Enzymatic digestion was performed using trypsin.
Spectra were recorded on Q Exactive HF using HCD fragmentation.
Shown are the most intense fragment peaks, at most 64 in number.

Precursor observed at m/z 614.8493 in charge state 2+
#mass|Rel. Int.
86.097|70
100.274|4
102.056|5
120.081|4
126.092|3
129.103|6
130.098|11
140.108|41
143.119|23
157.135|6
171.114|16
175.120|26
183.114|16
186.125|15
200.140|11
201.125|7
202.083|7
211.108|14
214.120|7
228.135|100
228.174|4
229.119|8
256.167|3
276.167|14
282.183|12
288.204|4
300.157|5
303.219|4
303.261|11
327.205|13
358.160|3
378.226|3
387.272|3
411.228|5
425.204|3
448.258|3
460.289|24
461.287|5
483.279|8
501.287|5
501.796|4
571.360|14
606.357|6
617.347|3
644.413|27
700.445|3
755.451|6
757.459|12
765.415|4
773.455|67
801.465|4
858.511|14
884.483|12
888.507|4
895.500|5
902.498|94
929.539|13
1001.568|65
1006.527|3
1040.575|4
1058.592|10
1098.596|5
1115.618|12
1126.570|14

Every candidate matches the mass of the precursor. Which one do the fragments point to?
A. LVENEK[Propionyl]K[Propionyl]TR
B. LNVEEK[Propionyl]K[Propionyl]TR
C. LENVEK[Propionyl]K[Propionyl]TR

The peptide is LNVEEK[Propionyl]K[Propionyl]TR (B). Looking at matched b and y ions, we get 6 for A, 11 for B and 6 for C.

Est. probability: 90%
Peak identities:
b2 228.135
y6 902.498
Imm-L/I 86.097
y5 773.455
y7 1001.568
y4 644.413
y1 175.120
y3 460.289
int. NV-CO 186.125
b2-NH3 211.108
y2 276.167
b3 327.205
y6-H2O 884.483
y8 1115.618
a2 200.140
int. VE 229.119
int. VE-CO 201.125
int. NV 214.120
y5-H2O 755.451
y7++ 501.287
Imm-E 102.056
y5-H2O++ 378.226
int. VEE 358.160